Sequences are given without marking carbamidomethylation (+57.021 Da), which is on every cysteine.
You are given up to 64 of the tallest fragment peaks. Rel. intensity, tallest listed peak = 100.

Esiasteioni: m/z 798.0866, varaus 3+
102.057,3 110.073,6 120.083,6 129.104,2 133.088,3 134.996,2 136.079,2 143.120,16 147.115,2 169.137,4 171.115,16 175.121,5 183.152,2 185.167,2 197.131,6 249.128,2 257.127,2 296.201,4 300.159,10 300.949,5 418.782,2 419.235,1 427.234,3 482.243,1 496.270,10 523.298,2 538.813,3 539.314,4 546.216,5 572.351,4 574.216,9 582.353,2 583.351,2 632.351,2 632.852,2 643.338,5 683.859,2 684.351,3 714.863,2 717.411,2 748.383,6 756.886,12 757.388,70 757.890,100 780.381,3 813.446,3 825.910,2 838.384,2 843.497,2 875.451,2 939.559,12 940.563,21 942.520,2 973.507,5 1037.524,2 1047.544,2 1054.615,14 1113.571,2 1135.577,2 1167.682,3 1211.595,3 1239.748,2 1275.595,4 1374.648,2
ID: GLEFPVVYLVGM[Oxidation]EEGIFPHSR [0.99]
Error: +18.7 ppm | Bonds covered: 10 of 20 | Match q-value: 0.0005 | Protein match: ATP-dependent DNA helicase (pcrA, A0A2X0S2N2) | Location: 567-587 | Species: Brochothrix thermosphacta | Precursor neutral mass: 2391.238 Da
Peak assignments: 171.115 -> b2, 143.120 -> a2, 496.270 -> y4, 300.159 -> b3, 120.083 -> immonium F, 110.073 -> immonium H, 643.338 -> y5, 973.507 -> y17^2+, 175.121 -> y1, 296.201 -> internal-PVV, 1275.595 -> y11, 572.351 -> internal-PVVYL, 102.057 -> immonium E, 1211.595 -> y11-CH4SO, 813.446 -> y7, 825.910 -> y14^2+, 875.451 -> y15^2+, 136.079 -> immonium Y

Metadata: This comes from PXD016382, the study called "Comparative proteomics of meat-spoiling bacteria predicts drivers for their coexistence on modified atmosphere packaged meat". Sample conditions: material: bacterial cells; medium: meat simulation medium; time: exponential growth phase. Cleavage enzyme: trypsin. Fragmentation was carried out by HCD, with Q Exactive HF-X as the instrument.